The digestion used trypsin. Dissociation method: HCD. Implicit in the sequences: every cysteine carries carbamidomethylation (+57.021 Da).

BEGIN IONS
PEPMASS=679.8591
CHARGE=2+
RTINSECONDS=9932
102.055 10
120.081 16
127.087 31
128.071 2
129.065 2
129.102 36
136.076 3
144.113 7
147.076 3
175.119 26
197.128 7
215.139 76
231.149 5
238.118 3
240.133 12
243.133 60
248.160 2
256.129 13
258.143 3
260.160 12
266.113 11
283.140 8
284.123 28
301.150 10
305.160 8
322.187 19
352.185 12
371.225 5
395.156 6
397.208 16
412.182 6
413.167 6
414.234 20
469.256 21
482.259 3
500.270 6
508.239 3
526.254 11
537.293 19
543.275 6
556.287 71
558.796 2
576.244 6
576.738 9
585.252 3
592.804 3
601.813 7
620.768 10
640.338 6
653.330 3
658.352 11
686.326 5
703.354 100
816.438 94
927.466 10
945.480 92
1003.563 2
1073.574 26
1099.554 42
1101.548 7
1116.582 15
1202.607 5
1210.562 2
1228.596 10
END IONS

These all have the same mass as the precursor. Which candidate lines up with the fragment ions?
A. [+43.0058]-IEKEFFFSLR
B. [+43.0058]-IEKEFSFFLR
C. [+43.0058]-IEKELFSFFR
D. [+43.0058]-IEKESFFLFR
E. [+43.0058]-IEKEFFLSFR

[+43.0058]-IEKELFSFFR (C). Tally of matched b and y ions: 10 for A, 10 for B, 14 for C, 11 for D and 11 for E.

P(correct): 99%
Assignments:
- 102.06: imm(E)
- 120.08: imm(F)
- 129.10: a1
- 175.12: y1
- 215.14: int EL-CO
- 243.13: int EL
- 258.14: a2
- 305.16: y2-NH3
- 322.19: y2
- 352.19: y5^2
- 371.23: int KEL
- 397.21: b3-NH3
- 414.23: b3
- 469.26: y3
- 500.27: int EKEL
- 526.25: b4-NH3
- 537.29: y8^2
- 543.28: b4
- 556.29: y4
- 592.80: b9^2
- 601.81: y9^2
- 686.33: y5-NH3
- 703.35: y5
- 816.44: y6
- 927.47: y7-H2O
- 945.48: y7
- 1073.57: y8